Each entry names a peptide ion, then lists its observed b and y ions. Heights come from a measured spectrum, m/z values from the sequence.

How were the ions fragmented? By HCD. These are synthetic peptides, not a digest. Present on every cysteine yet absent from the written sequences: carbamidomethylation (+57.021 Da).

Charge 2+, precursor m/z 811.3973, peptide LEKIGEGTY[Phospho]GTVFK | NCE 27
147.113/120 [y(1)], 243.134/120 [b(2)], 294.181/300 [y(2)], 371.229/300 [b(3)], 393.250/60 [y(3)]
484.313/659 [b(4)], 494.297/20 [y(4)], 541.334/110 [b(5)], 551.319/60 [y(5)], 615.276/10 [b(11)++]
664.810/10 [b(12)++], 670.377/230 [b(6)], 690.334/959 [y(12)++], 727.398/30 [b(7)], 738.345/20 [b(13)++]
754.855/130 [y(13)++], 794.348/90 [y(6)], 828.446/20 [b(8)], 895.396/40 [y(7)], 952.418/440 [y(8)]
1071.476/10 [b(9)], 1081.460/90 [y(9)], 1128.497/10 [b(10)], 1138.482/999 [y(10)], 1229.545/30 [b(11)]
1251.566/450 [y(11)], 1328.613/100 [b(12)], 1379.661/40 [y(12)], 1475.682/50 [b(13)]

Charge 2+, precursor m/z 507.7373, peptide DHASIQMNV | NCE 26
118.086/240 [y(1)], 232.129/280 [y(2)], 253.093/150 [b(2)], 326.656/170 [b(6)++], 363.170/130 [y(3)]
411.162/90 [b(4)], 524.246/310 [b(5)], 652.305/999 [b(6)], 783.345/450 [b(7)], 897.388/130 [b(8)]

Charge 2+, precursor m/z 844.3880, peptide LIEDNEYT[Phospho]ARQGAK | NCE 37
147.113/290 [y(1)], 227.175/999 [b(2)], 275.171/180 [y(3)], 356.218/130 [b(3)], 403.230/120 [y(4)]
471.245/120 [b(4)], 559.331/490 [y(5)], 630.368/999 [y(6)]